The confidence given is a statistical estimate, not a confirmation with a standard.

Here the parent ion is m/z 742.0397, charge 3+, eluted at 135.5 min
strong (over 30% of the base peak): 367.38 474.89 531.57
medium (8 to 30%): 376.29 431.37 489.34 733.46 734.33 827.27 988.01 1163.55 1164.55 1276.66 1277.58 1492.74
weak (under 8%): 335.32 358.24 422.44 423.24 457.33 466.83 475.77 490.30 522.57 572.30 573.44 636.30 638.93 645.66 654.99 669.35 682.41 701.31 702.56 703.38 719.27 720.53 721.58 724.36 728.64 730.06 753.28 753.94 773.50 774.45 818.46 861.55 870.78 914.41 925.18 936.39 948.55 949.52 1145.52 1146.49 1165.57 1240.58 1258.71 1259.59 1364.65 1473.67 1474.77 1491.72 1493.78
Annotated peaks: 376.29 y1 +K(tmt), 489.34 y2 +L, 733.46 y4 +PM(ox), 367.38 y4(2+), 861.55 y5 +Q, 431.37 y5(2+), 948.55 y6 +S, 474.89 y6(2+), 531.57 y7(2+) +I, 827.27 y12(2+), 572.30 b5, 719.27 b6 +F, 1163.55 b10, 1276.66 b11 +I, 638.93 b11(2+), 682.41 b12(2+) +S, 1491.72 b13 +Q, 358.24 y1-18, 701.31 b6-18, 1145.52 b10-18, 1473.67 b13-18, 490.30 y2 iso1, 734.33 y4 iso1, 949.52 y6 iso1, 1164.55 b10 iso1, 1277.58 b11 iso1
Possible peptides:
1. SYFSSFTDDIISQPM(ox)LK(tmt)	confident
Calculated monoisotopic mass: 2223.0972 Da; Precursor mass error: +0.0 ppm; Share of listed intensity explained: 70%; Bond coverage: 8 of 16; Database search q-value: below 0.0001; Source protein: Mitochondrial import receptor subunit TOM70 (TOMM70, O94826); Residues: 259-275; Stretches of unproven order: S1-S5, T7-I10, P14-M15

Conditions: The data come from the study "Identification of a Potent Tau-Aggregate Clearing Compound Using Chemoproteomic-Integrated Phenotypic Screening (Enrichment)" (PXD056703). The sample comes from Homo sapiens. Sample details: strain: SH-SY5Y; material: cell lysate; extract: streptavidin enrichment of probe-labelled proteins. The proteins had been digested by trypsin. Note that the data were acquired on Orbitrap Fusion Lumos with CID fragmentation. Fragment m/z values are accurate only to about 0.5.